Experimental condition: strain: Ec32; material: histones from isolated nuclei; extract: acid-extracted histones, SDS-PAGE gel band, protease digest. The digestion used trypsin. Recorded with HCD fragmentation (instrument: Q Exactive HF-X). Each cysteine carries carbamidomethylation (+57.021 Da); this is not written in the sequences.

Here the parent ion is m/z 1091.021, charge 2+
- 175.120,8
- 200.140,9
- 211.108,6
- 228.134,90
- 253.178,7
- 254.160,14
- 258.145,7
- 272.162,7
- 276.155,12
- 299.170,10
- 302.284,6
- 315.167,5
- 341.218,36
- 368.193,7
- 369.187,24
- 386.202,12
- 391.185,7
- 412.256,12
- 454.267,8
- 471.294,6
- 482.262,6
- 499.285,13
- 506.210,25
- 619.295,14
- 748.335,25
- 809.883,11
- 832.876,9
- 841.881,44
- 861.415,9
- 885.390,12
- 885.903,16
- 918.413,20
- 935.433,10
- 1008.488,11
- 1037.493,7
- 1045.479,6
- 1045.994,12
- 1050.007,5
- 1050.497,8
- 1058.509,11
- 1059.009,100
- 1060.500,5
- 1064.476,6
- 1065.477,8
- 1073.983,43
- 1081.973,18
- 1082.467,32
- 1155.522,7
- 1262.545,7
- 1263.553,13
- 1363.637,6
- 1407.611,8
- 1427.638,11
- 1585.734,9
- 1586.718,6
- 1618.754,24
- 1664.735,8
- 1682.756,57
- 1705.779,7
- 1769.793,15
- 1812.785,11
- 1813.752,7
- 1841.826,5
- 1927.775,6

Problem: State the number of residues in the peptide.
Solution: It contains 20 residues.

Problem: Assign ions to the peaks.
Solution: 276.155 is y(2) +EK | 391.185 is y(3) +D | 506.210 is y(4) +D | 619.295 is y(5) +I | 748.335 is y(6) +E | 861.415 is y(7) +I | 1008.488 is y(8) +F | 1155.522 is y(9) +M[Oxidation] | 1427.638 is y(12) +GSQ | 1682.756 is y(15) +PGT | 841.881 is y(15)^2 | 1769.793 is y(16) +S | 885.390 is y(16)^2 | 228.134 is b(2) +LN | 341.218 is b(3) +I | 412.256 is b(4) +A | 499.285 is b(5) +S | 258.145 is y(2)-18 | 1363.637 is y(12)-64 | 1618.754 is y(15)-64 | 1664.735 is y(15)-18 | 809.883 is y(15)-64^2 | 832.876 is y(15)-18^2 | 211.108 is b(2)-17 | 482.262 is b(5)-17 | 200.140 is a(2) | 471.294 is a(5) | 272.162 is internal IAS | 299.170 is internal NIA | 386.202 is internal NIAS

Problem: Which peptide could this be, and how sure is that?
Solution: LNIASPGTGSQM[Oxidation]FIEIDDEK
Confidence in the match: 99%

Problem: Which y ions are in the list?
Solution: y2, y3, y4, y5, y6, y7, y8, y9, y12, y15 and y16.

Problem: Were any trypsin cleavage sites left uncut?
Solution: The peptide contains none.

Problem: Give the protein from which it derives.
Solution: 40S ribosomal protein S6 (Esi_0861_0003, D7G827), residues 3 to 22.